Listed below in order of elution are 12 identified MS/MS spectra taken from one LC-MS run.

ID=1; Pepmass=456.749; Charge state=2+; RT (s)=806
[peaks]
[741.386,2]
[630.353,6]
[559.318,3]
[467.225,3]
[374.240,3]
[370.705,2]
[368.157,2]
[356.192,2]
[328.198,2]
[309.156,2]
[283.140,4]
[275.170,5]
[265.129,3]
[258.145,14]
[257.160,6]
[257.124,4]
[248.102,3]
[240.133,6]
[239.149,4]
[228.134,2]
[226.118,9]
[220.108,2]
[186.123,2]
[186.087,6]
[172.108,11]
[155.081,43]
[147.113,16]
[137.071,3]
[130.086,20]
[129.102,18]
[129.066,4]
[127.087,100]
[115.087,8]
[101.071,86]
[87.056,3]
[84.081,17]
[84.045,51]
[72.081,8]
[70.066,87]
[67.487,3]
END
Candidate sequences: {"GPQAANVQK": "99%"}
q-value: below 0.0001
Neutral mass: 911.483 Da
Identified fragments:
70.07 imm(P)
72.08 imm(V)
84.05 imm(Q-NH3)
84.08 imm(K-NH3)
87.06 imm(N)
101.07 imm(Q)
127.09 a2+
129.10 y1-H2O+
130.09 y1-NH3+
137.07 b2-H2O+
147.11 y1+
155.08 b2+
186.09 internal AN
226.12 internal PQ
228.13 internal VQ
257.12 internal AAN
257.16 y2-H2O+
258.15 y2-NH3+
265.13 b3-H2O+
275.17 y2+
283.14 b3+
356.19 internal AANV
374.24 y3+
559.32 y5+
630.35 y6+
741.39 y7-NH3+

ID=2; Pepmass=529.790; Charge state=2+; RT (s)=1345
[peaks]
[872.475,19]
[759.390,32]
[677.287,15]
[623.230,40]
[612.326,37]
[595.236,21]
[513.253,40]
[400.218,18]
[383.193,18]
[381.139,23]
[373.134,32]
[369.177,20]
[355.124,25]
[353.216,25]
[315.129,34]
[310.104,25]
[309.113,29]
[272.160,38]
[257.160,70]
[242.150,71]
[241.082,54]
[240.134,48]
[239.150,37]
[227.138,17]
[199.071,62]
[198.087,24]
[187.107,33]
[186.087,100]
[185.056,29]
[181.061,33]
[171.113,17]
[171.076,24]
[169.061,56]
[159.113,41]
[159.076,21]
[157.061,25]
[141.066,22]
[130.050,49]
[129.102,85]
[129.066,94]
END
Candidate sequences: {"SVLFVGHGSR": "90%"}
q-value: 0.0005
Neutral mass: 1057.565 Da
Identified fragments:
159.11 a2+
187.11 b2+
513.25 y5+
612.33 y6+
759.39 y7+
872.48 y8+

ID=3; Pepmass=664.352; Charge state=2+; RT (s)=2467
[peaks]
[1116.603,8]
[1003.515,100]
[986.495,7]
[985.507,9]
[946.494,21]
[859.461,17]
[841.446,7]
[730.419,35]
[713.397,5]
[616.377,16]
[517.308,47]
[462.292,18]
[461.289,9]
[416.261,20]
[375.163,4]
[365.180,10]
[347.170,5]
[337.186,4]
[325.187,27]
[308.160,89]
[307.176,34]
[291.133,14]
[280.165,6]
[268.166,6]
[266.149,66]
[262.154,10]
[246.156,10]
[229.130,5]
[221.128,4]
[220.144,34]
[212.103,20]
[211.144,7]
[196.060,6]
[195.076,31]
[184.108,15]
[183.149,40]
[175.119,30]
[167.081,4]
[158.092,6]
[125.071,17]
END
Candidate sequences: {"NPIGSENVTGLAR": "99%"}
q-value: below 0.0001
From protein: Adenylosuccinate lyase (purB, A0A0B6ANR6)
Neutral mass: 1326.689 Da
Identified fragments:
158.09 y1-NH3+
175.12 y1+
183.15 internal PI-CO
184.11 a2+
195.08 b2-NH3+
211.14 internal PI
212.10 b2+
229.13 y2-NH3+
246.16 y2+
268.17 internal PIG
307.18 b3-H2O+
308.16 b3-NH3+
325.19 b3+
365.18 b4-NH3+
416.26 y4+
517.31 y5+
616.38 y6+
713.40 y7-NH3+
730.42 y7+
841.45 y8-H2O+
859.46 y8+
946.49 y9+
985.51 y10-H2O+
986.50 y10-NH3+
1003.52 y10+
1116.60 y11+

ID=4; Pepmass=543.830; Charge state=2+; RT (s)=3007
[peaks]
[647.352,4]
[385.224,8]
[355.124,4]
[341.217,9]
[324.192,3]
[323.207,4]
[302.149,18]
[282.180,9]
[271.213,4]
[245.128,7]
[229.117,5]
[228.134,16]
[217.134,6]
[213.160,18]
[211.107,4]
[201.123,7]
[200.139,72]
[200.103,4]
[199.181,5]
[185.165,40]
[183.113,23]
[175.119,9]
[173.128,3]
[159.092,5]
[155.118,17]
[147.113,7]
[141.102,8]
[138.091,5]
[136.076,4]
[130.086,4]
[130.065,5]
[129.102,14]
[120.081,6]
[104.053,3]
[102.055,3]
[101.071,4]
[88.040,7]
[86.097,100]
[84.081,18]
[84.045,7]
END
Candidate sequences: {"NLLTVAQVTK": "90%"}
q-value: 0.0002
From protein: Biotin carboxylase (accC, A0A0B6AAN4)
Neutral mass: 1085.645 Da
Identified fragments:
84.05 imm(Q-NH3)
84.08 imm(K-NH3)
86.10 imm(L/I)
101.07 imm(Q)
129.10 y1-H2O+
130.09 y1-NH3+
147.11 y1+
173.13 internal TV-CO
183.11 internal TV-H2O
200.10 internal AQ
200.14 a2+
201.12 internal TV
211.11 b2-NH3+
228.13 b2+
323.21 b3-H2O+
324.19 b3-NH3+
341.22 b3+

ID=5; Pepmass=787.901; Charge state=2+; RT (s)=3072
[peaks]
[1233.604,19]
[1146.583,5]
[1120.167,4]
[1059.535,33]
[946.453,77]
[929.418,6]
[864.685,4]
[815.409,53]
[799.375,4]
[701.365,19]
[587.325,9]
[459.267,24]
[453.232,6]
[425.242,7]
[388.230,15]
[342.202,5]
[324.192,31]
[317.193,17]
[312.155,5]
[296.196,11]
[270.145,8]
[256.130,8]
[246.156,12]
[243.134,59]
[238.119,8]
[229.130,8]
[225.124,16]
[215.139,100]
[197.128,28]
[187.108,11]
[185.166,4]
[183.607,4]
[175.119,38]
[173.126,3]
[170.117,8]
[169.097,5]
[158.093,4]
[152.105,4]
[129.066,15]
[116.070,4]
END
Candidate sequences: {"EIVSSIMNNQAAAAR": "99%"}
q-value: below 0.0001
From protein: Bacterial extracellular solute-binding s, 5 Middle family protein (BG04_2802, A0A0B6ACQ6)
Neutral mass: 1573.787 Da
Identified fragments:
158.09 y1-NH3+
169.10 internal VS-H2O
175.12 y1+
187.11 internal VS
215.14 a2+
225.12 b2-H2O+
229.13 y2-NH3+
243.13 b2+
246.16 y2+
317.19 y3+
324.19 b3-H2O+
342.20 b3+
388.23 y4+
459.27 y5+
587.33 y6+
701.37 y7+
815.41 y8+
929.42 y9-NH3+
946.45 y9+
1059.54 y10+
1233.60 y12+

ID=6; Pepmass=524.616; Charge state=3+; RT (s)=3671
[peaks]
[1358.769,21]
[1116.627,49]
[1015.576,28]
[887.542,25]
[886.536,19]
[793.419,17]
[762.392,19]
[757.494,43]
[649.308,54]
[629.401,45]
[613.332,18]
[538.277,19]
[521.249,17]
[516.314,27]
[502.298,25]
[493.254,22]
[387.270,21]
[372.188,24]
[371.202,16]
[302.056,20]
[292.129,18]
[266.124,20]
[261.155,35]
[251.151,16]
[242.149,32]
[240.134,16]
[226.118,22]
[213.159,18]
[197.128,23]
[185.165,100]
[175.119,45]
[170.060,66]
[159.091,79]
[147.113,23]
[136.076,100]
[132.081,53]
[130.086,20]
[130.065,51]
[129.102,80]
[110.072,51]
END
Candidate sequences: {"WTIHQLYQLQNK": "90%"}
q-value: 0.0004
From protein: DUF177 domain-containing protein (BG04_1213, A0A0B6ANE7)
Neutral mass: 1570.826 Da
Identified fragments:
110.07 imm(H)
129.10 y1-H2O+
130.09 y1-NH3+
136.08 imm(Y)
147.11 y1+
159.09 imm(W)
261.16 y2+
371.20 y3-H2O+
372.19 y3-NH3+
502.30 y4+
538.28 b4+
613.33 y5-NH3+
649.31 b5-NH3+
762.39 b6-NH3+
793.42 y6+
Probably co-isolated: VLGAITEEKLEIVR (3+, m/z 523.98): y1+ 175.12, b2+ 213.16, y3+ 387.27, y4+ 516.31, y5+ 629.40, y6+ 757.49, y7+ 886.54, y8+ 1015.58, y9+ 1116.63

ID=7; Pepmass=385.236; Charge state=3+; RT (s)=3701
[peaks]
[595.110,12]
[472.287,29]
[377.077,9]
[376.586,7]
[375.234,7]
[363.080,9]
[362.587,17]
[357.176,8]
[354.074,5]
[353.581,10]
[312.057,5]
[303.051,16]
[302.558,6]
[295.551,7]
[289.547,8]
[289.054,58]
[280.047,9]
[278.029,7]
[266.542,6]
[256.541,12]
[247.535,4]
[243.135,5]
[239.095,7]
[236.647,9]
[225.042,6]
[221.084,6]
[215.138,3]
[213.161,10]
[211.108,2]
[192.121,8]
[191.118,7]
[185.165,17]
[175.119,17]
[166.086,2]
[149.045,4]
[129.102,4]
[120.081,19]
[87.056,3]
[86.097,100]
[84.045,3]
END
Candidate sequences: {"IVLENIPTVR": "90%"}
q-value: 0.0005
From protein: Insulinase family protein (BG04_1060, A0A0B6ABT3)
Neutral mass: 1152.686 Da
Identified fragments:
84.05 imm(E-H2O)
86.10 imm(L/I)
87.06 imm(N)
175.12 y1+
185.17 a2+
213.16 b2+
236.65 y4++
357.18 internal LEN
375.23 y3+
472.29 y4+

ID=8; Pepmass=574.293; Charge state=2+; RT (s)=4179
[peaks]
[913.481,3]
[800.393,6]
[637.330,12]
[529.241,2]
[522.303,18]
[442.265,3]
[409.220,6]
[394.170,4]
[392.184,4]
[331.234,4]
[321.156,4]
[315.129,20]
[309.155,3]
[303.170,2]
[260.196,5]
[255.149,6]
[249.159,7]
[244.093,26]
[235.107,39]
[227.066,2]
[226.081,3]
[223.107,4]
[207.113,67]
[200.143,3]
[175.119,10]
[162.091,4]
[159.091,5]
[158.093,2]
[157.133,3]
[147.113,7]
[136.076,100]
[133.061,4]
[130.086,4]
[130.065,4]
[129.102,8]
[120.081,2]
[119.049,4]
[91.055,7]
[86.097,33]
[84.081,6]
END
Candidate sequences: {"YALYDIAYR": "99%"}
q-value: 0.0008
From protein: Phosphoenolpyruvate carboxylase (ppc, A0A0B6AKH4)
Neutral mass: 1146.571 Da
Identified fragments:
86.10 imm(L/I)
136.08 imm(Y)
158.09 y1-NH3+
175.12 y1+
207.11 a2+
235.11 b2+
321.16 y2-NH3+
392.18 y6-NH3++
409.22 y3+
522.30 y4+
637.33 y5+
800.39 y6+
913.48 y7+

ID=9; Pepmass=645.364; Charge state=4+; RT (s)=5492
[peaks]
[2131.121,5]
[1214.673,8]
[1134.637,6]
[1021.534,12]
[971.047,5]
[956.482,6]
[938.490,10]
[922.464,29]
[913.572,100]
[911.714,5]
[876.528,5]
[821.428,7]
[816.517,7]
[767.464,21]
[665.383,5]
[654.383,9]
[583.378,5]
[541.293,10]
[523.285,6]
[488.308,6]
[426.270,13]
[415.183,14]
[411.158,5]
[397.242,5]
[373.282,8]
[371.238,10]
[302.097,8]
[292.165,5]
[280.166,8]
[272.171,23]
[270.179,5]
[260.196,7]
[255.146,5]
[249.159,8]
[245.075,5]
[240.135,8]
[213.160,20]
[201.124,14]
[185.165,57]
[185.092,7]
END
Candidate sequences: {"IVTTLHGTDITVLGEDPSLKDLIK": "90%"}
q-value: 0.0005
From protein: N-acetyl-alpha-D-glucosaminyl L-malate synthase BshA (bshA, A0A0B6A8Z9)
Neutral mass: 2577.427 Da
Identified fragments:
185.09 internal PS
185.17 a2+
201.12 internal VT
213.16 b2+
245.08 internal ED
260.20 y2+
270.18 internal VLG
302.10 internal GED
373.28 y3+
397.24 b4-H2O+
415.18 internal LGED
426.27 internal PSLK
488.31 y4+
654.38 internal PSLKDL
816.52 y7+
913.57 y8+
938.49 b9+
1134.64 b11-H2O+
1214.67 y11+

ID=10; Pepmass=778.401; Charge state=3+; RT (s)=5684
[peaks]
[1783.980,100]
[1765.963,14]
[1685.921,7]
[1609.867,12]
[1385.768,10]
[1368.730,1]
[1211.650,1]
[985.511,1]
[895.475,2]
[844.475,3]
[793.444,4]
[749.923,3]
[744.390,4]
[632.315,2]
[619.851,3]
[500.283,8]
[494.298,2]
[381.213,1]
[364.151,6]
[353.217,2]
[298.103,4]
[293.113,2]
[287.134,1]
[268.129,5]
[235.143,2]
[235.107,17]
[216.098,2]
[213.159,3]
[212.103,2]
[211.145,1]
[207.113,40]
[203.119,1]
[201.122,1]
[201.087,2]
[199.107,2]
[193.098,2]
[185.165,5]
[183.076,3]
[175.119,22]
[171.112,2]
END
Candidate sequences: {"AYEADPTSIFGGIVAANRPIDR": "90%"}
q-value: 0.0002
From protein: Bifunctional purine biosynthesis protein PurH (purH, A0A0B6AZI6)
Neutral mass: 2332.181 Da
Identified fragments:
171.11 internal GI
175.12 y1+
183.08 internal EA-H2O
185.17 internal IV-CO
199.11 internal PT
201.09 internal EA
201.12 internal SI
207.11 a2+
211.15 internal PI
213.16 internal IV
235.11 b2+
293.11 internal YE
364.15 b3+
500.28 y4+
619.85 y12++
749.92 y14++
793.44 y15++
895.48 y8-NH3+
1368.73 y13-NH3+
1385.77 y13+
1765.96 y17-H2O+
1783.98 y17+

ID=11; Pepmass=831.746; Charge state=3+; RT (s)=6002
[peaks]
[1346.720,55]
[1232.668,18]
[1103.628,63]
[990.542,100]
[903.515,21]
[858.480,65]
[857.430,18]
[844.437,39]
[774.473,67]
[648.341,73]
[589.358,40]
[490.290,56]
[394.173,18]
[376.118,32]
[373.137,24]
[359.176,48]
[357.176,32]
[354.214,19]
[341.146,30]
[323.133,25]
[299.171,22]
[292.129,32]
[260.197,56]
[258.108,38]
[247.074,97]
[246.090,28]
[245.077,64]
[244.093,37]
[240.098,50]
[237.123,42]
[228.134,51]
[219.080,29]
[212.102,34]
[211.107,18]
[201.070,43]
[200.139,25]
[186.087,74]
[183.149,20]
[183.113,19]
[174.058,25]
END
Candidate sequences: {"MDEQTAINMLNELSEGKVTEIK": "99%"}
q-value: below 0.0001
From protein: Abortive phage infection protein (BG04_3578, A0A0B6ATL0)
Neutral mass: 2492.216 Da
Identified fragments:
200.14 internal IN-CO
219.08 a2+
228.13 internal IN
240.10 internal EQ-H2O
244.09 internal NE
245.08 internal DE
246.09 internal NM
247.07 b2+
258.11 internal EQ
260.20 y2+
299.17 internal AIN
357.18 internal LNE
359.18 internal INM
373.14 internal DEQ
376.12 b3+
490.29 y4+
589.36 y5+
774.47 y7+
844.44 y15-NH3++
903.52 y8+
990.54 y9+
1103.63 y10+
1232.67 y11+
1346.72 y12+

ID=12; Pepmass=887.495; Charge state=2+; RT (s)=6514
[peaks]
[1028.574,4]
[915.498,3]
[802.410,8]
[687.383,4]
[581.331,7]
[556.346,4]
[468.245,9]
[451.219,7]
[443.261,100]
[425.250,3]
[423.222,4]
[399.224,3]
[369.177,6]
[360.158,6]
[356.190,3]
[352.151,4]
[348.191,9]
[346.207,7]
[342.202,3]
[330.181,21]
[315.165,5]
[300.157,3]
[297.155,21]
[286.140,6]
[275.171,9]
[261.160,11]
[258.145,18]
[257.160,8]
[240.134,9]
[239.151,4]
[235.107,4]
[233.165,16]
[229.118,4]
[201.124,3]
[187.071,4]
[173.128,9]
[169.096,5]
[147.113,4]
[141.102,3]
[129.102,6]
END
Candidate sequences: {"LFSIGEVLIDMIPAQK": "99%"}
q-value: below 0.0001
From protein: PfkB carbohydrate kinase family protein (BG04_3460, A0A0B6AK37)
Neutral mass: 1772.975 Da
Identified fragments:
129.10 y1-H2O+
141.10 internal PA-CO
147.11 y1+
169.10 internal PA
173.13 internal SI-CO
187.07 internal GE
201.12 internal SI
229.12 internal EV
233.17 a2+
235.11 internal FS
257.16 y2-H2O+
258.15 y2-NH3+
261.16 b2+
275.17 y2+
286.14 internal GEV
297.16 internal PAQ
300.16 internal IGE
330.18 b3-H2O+
342.20 internal EVL
346.21 y3+
348.19 b3+
360.16 internal IDM
399.22 internal IGEV
425.25 y4-H2O+
443.26 y4+
556.35 y5+
687.38 y6+
802.41 y7+
915.50 y8+
1028.57 y9+

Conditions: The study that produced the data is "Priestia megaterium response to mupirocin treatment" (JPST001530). Organism of origin: Priestia megaterium NBRC 15308 = ATCC 14581. The digest was prepared with trypsin. What were the spectra measured on? Q Exactive.